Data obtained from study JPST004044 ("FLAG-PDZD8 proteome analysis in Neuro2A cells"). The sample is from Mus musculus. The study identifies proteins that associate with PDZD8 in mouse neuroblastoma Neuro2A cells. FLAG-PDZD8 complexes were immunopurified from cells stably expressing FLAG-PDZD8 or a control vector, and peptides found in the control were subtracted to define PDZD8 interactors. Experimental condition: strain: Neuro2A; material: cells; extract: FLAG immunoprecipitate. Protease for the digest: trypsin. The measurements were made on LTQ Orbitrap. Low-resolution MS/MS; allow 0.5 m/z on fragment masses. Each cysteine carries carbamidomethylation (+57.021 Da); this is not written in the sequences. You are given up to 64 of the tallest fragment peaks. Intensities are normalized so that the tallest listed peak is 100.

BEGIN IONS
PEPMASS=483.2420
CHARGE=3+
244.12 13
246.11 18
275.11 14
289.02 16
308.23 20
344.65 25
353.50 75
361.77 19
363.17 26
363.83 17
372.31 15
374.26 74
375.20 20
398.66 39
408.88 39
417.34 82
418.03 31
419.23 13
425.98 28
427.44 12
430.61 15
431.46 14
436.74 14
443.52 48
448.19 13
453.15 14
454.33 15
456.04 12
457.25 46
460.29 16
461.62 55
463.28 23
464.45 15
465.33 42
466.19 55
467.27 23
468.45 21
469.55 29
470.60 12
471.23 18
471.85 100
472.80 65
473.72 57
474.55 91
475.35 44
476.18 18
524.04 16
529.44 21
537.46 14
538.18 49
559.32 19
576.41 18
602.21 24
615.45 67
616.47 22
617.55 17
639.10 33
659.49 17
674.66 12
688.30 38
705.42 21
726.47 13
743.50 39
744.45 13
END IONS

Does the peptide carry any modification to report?
None to report.

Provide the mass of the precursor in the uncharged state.
The m/z less the proton mass (1.00728), all multiplied by 3, is 1446.704 Da.

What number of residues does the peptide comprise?
It contains 13 residues.

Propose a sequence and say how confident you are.
EEAERKASATEAR (high, 85%)

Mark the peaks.
246.11 y2+, 353.50 y7++, 372.31 b6++, 417.34 y8++, 537.46 b10++, 615.45 b5+, 616.47 b5+ isotope, 705.42 y7+, 743.50 b6+, 744.45 b6+ isotope

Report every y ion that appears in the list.
y2, y7 and y8.

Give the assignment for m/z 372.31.
The signal at m/z 372.31 is annotated b6++: the first 6 residues (EEAERK), charge 2+.

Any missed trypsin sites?
After R5 and K6; 2 in total.

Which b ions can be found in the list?
b5, b6 and b10.